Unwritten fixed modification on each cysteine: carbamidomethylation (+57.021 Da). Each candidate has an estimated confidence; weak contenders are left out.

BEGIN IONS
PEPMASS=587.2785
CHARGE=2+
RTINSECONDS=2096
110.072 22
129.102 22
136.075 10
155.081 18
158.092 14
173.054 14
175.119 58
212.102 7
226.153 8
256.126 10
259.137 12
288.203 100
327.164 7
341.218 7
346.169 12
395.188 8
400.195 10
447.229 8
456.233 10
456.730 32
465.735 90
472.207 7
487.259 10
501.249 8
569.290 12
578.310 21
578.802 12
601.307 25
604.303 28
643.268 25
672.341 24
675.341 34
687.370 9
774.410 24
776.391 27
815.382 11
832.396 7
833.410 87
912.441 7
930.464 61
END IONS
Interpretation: GDAPGTANSDLR
Conf.: confident, 99%
Modifications: none; Share of listed intensity explained: 64%; Bonds covered: 8 of 11; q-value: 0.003; Protein: Cadherin-16 (Cdh16, O88338); Residues: 155-166; Species: Mus musculus; Neutral mass: 1172.542 Da; Cleavage: one end was not made by the enzyme; Order not fixed by the main ion series: G1-D2, N8-D10
Interpreted peaks:
internal PG: 155.081
y1-NH3+: 158.092
b2+: 173.054
y1+: 175.119
internal PGT: 256.126
y2+: 288.203
internal APGT: 327.164
y9-H2O++: 456.730
y9++: 465.735
y10++: 501.249
y5+: 604.303
y6+: 675.341
y7+: 776.391
y8+: 833.410
y9+: 930.464

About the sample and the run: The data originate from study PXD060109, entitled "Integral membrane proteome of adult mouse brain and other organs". Derived from Mus musculus. Recorded for this sample: genotype: wild type; material: kidney; extract: integral membrane fraction (carbonate-extracted); time: adult. Protease used: trypsin.